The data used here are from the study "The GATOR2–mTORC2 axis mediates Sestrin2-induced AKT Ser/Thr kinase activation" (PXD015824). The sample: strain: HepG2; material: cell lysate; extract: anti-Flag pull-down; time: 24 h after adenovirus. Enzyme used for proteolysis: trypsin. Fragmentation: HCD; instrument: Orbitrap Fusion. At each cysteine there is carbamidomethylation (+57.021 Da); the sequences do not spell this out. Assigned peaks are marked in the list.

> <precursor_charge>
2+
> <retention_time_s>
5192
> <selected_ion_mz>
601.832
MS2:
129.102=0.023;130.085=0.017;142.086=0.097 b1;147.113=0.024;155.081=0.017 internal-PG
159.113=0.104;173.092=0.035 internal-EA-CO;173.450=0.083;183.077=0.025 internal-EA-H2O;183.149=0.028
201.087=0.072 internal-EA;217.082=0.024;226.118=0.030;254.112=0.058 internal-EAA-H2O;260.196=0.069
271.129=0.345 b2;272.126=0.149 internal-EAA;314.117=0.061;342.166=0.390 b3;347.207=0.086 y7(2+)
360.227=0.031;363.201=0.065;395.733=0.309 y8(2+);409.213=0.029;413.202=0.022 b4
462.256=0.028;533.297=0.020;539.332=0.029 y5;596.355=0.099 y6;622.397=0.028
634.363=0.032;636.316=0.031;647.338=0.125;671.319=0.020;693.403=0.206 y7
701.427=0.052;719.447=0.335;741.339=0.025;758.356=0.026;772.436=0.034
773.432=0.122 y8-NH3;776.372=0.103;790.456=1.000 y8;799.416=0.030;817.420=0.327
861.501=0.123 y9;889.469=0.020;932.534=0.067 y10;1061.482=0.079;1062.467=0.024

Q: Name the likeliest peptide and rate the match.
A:
- [Acetyl]-VEAAPPGPGPLR	0.99

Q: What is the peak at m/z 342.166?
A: The peak at m/z 342.166 is b3: the first 3 residues (VEA), charge 1+.

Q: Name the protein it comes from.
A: Calmodulin-regulated spectrin-associated protein 3 (CAMSAP3, Q9P1Y5), residues 2 to 13.

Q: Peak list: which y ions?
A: y5, y6, y7, y8, y9 and y10.